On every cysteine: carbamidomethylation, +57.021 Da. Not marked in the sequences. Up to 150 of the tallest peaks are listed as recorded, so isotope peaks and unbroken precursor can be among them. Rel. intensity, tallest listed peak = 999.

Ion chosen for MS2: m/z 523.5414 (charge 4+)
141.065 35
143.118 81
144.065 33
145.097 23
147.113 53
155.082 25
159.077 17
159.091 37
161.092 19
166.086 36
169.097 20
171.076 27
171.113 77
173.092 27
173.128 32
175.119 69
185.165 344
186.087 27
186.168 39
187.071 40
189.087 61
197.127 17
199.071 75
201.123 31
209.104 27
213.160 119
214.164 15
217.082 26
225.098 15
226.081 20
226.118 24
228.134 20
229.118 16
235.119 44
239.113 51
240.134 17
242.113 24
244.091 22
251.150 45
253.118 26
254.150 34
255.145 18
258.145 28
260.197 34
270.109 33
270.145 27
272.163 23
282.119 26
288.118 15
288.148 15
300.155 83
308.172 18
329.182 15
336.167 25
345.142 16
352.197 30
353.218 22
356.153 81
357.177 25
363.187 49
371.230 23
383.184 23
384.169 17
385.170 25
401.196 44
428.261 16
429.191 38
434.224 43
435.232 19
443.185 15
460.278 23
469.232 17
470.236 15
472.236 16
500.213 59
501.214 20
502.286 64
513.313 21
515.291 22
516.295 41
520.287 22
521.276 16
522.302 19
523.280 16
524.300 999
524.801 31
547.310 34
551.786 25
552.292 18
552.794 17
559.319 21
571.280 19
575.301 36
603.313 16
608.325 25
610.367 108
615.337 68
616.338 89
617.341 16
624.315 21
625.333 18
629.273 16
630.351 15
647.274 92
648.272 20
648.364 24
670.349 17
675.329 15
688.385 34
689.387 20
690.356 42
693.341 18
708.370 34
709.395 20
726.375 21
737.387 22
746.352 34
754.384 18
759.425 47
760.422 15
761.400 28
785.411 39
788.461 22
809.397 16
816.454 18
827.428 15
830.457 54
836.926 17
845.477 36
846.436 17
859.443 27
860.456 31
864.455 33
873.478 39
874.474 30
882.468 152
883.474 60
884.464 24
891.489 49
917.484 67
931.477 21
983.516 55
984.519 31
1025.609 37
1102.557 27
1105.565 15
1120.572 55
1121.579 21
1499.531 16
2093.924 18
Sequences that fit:
#1 VIVATSSSLLHTPHTLASEK, probability 99%
Elemental formula: C92H155N25O30 | Calculated mass: 2090.1372 Da | Precursor mass error: -0.3 ppm | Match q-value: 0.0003 | Protein match: 5-methyltetrahydropteroyltriglutamate--homocysteine S-methyltransferase (MMYC01_210175, A0A175VRB1) | Taxon: Madurella mycetomatis | Observed mass: 2090.136 Da | Order not fixed by the main ion series: V1-I2, V3-L10, H14-T15, S18-E19
Annotation:
- y1, 147.113
- y3, 363.187
- y4, 434.224
- y5, 547.310
- y7, 785.411
- y8, 882.468
- y9, 983.516
- y10, 1120.572
- b2, 213.160
- y2-H2O, 258.145
- y3-H2O++, 173.092
- y4-NH3++, 209.104
- y6-H2O, 630.351
- y8-H2O, 864.455
- y10-H2O, 1102.557
- y10-H2O++, 551.786
- y11-H2O++, 608.325
- y16-NH3++, 846.436
- y18-NH3++, 931.477
- a2, 185.165
- internal-ASE-H2O, 270.109
- internal-ASE, 288.118
- internal-HTP, 336.167
- internal-LHT, 352.197
- internal-PHTLA, 520.287
- a2 13C, 186.168
- b2 13C, 214.164
- y4 13C, 435.232
- y10-H2O++ 13C, 552.292
- y10-H2O++ 13C2, 552.794
- y8 13C, 883.474
- y9 13C, 984.519
- y10 13C, 1121.579

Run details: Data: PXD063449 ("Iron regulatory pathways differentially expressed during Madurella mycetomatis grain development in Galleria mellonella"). The material is from Madurella mycetomatis. Madurella mycetomatis grain formation was studied in a Galleria mellonella larval infection model by transcriptomics. Sample details: strain: MM55; material: mycelia; treatment: iron limitation; time: 7 days; medium: iron-deplete yeast nitrogen base with glucose and glutamine, pH 6.5; extract: SDS lysate, FASP tryptic digest. Peptides were generated by digestion with trypsin. Mass spectrometer: Q Exactive. Fragmentation method: HCD.